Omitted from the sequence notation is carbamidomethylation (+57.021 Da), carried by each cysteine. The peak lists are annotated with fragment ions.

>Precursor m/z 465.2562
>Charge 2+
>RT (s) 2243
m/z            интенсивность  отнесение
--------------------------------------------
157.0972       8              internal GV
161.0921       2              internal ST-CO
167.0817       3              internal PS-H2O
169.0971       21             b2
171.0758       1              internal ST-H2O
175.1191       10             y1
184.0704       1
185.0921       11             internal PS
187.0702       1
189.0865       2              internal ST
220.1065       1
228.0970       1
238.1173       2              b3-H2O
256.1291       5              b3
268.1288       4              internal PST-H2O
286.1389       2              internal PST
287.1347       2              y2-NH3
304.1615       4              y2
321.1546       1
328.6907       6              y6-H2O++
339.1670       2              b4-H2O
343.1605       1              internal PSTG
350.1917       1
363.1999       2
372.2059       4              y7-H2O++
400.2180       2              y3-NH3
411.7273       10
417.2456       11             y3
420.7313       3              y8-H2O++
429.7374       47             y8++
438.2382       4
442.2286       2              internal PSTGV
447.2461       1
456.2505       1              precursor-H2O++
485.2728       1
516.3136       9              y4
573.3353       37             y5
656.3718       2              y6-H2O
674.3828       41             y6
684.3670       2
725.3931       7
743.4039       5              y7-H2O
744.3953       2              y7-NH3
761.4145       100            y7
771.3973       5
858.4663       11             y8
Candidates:
1. APSTGVIER, almost certain
Formula: C39H68N12O14
Calculated mass: 928.4978 Da
Bonds covered: 8 of 8
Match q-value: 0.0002
Source protein: Pyruvate carboxylase n-terminal domain (pycB, O67483)
Residues: 348-356
Order not shown by the fragments: none

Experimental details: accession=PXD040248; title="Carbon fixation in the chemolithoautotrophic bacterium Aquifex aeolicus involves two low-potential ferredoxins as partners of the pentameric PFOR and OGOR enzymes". Species sampled: Aquifex aeolicus. Recorded for this sample: strain: VF5; material: cells; medium: SME mineral medium with thiosulfate under H2/CO2; time: late exponential phase; extract: total protein extract (5% SDS), S-Trap digestion. Proteins were cut into peptides with trypsin. Tandem mass spectra were obtained on Q Exactive by means of HCD fragmentation.